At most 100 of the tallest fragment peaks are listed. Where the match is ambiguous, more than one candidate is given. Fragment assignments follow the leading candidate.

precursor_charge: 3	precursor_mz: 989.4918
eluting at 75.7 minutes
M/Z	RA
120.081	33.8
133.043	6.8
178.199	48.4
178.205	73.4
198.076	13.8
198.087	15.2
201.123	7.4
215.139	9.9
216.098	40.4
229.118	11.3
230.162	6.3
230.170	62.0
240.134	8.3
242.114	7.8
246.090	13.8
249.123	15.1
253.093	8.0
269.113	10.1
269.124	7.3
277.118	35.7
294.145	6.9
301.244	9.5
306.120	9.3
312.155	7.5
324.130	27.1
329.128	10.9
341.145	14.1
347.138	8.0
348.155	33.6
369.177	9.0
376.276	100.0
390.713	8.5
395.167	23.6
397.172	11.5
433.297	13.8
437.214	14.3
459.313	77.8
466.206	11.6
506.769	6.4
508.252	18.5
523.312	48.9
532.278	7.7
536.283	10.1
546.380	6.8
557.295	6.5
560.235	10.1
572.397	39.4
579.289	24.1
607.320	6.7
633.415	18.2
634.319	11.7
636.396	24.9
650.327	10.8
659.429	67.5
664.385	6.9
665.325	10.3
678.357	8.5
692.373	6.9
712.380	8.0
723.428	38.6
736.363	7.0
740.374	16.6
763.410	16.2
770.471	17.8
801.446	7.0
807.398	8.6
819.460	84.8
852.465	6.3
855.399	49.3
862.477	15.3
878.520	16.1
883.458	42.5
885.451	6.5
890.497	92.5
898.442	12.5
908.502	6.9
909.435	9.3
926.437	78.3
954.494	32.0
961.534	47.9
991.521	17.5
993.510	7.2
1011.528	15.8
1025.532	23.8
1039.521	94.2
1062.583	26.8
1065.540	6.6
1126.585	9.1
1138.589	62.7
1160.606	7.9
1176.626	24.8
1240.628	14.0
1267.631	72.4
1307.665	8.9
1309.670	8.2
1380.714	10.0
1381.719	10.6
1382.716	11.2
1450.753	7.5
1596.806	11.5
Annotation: 376.276 y1 | 523.312 y2 | 636.396 y3 | 723.428 y4 | 883.458 y5 | 954.494 y6 | 1025.532 y7 | 1126.585 y8 | 1240.628 y9 | 277.118 b2 | 348.155 b3 | 532.278 b5 | 740.374 b7 | 855.399 b8 | 926.437 b9 | 1039.521 b10 | 1138.589 b11 | 1267.631 b12 | 634.319 b12^2+ | 1380.714 b13 | 459.313 y2-CH4SO | 572.397 y3-CH4SO | 659.429 y4-CH4SO | 819.460 y5-CH4SO | 890.497 y6-CH4SO | 961.534 y7-CH4SO | 1062.583 y8-CH4SO | 1176.626 y9-CH4SO | 1307.665 y10-CH4SO | 249.123 a2 | 712.380 a7 | 898.442 a9 | 1011.528 a10 | 198.087 int SGA-H2O | 216.098 int SGA | 324.130 int AHD | 329.128 int MNT-H2O | 347.138 int MNT | 395.167 int AAHD | 437.214 int HDAL | 120.081 Imm-F | 133.043 Imm-C(cam) | 230.170 intact tag | 1381.719 b13 iso1 | 1382.716 b13 iso2
Putative IDs:
* FEALAAHDALVELSGAMNTAAC(+57.02)SLM(+15.99)K(+229.16) [99%]
PTMs: carbamidomethylation on C22, oxidation on M25 and a TMT 6/10/11-plex tag on K26
Calculated mass: 2965.4550 Da
Share of listed intensity explained: 71%
Backbone bonds with an ion: 19 of 25
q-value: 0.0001
Measured neutral mass: 2965.454 Da

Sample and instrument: Taxon: Mus musculus. Recorded for this sample: run type: fraction series; material: liver; genotype: Hlcs floxed; time: 24 h fasted; tmt mix: eGFP-injected control and iCre-injected Hlcs liver knockout; fraction: 9. Enzyme: trypsin. The peptide ions were fragmented by HCD; the mass spectrometer was Orbitrap Fusion Lumos.